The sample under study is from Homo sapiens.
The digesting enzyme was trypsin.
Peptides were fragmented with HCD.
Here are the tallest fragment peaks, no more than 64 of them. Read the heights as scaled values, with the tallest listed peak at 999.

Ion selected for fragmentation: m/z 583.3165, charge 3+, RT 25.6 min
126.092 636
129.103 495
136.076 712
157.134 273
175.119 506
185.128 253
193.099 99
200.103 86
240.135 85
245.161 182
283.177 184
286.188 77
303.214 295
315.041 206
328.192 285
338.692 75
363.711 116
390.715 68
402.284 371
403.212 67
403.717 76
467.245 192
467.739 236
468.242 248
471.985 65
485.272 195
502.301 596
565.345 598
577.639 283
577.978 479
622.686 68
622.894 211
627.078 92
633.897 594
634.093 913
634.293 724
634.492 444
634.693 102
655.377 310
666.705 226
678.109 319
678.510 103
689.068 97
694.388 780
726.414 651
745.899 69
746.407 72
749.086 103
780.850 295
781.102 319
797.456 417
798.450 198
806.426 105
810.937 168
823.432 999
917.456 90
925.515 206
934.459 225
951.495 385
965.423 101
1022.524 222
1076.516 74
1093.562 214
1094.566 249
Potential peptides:
1) KENLK(ac)AAQEEYVKR, 0.99
Elemental formula: C76H126N22O25
Monoisotopic mass: 1746.9264 Da
Precursor error: +0.7 ppm
From protein: Fructose-bisphosphate aldolase A (ALDOA, P04075)
Taxon: Homo sapiens
Observed mass: 1746.928 Da
Order not fixed by the main ion series: K1-E2, N3-L4
Marked peaks:
175.119  y_1
303.214  y_2
402.284  y_3
565.345  y_4
283.177  y_4^2
694.388  y_5
823.432  y_6
951.495  y_7
1022.524  y_8
1093.562  y_9
745.899  y_12^2
485.272  b_4
655.377  b_5
328.192  b_5^2
726.414  b_6
363.711  b_6^2
797.456  b_7
925.515  b_8
286.188  y_2-NH3
338.692  y_5-H2O^2
403.212  y_6-H2O^2
934.459  y_7-NH3
467.245  y_7-H2O^2
467.739  y_7-NH3^2
240.135  b_2-H2O
468.242  b_4-NH3
390.715  b_7-NH3^2
577.639  p-NH3^3
200.103  int. AQ
126.092  imm(K(ac)-NH3)
136.076  imm(Y)
577.978  p-NH3^3 13C
746.407  y_12^2 13C
1094.566  y_9 13C